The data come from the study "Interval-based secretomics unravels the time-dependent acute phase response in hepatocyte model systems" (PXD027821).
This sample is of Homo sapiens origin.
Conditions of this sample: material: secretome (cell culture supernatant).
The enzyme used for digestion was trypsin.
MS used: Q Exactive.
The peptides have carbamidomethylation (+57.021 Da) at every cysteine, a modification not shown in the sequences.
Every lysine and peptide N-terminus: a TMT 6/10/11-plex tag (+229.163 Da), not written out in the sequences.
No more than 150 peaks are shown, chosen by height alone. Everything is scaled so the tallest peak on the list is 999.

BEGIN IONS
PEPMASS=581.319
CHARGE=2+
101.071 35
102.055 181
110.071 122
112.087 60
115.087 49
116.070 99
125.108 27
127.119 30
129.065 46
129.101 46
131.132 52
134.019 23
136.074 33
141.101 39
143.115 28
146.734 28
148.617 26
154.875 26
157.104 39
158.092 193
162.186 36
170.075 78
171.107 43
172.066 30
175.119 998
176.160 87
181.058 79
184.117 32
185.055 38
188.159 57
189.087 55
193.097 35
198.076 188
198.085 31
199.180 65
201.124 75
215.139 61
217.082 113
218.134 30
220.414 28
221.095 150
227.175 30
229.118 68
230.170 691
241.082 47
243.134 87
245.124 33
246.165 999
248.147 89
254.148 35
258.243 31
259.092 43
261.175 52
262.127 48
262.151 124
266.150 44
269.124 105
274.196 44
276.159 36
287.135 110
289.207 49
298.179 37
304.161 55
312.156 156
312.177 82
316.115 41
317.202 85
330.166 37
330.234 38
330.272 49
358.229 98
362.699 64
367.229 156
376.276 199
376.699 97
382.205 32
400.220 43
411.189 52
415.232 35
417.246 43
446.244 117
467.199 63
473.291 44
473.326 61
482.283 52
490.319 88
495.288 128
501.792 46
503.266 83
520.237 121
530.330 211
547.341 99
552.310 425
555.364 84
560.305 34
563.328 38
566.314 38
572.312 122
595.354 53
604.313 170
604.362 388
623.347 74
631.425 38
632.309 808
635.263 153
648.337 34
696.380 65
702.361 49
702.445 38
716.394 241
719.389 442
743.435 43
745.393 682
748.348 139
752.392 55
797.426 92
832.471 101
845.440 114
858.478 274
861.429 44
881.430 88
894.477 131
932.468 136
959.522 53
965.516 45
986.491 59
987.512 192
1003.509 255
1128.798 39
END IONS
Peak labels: 175.119 -> y1, 304.161 -> y2, 417.246 -> y3, 530.330 -> y4, 716.394 -> y6, 845.440 -> y7, 317.202 -> b1, 446.244 -> b2, 503.266 -> b3, 632.309 -> b4, 745.393 -> b5, 858.478 -> b6, 987.512 -> b7, 158.092 -> y1-17, 287.135 -> y2-17, 400.220 -> y3-17, 289.207 -> a1, 604.313 -> a4, 959.522 -> a7, 572.312 -> p-18(2+), 316.115 -> int. EGE, 102.055 -> imm(E), 112.087 -> imm(R-17), 230.170 -> cleaved tag, 127.119 -> reporter, 131.132 -> reporter
Likeliest peptide: SEGELLER 0.99
Molecular formula: C46[13C]4H85N12[15N]O18; Calculated monoisotopic mass: 1160.6240 Da; Bonds covered: 7 of 7; From protein: SH3 and PX domain-containing protein 2B (SH3PXD2B, A1X283); Protein positions: 532-539; Neutral mass: 1160.623 Da; Order not fixed by the main ion series: none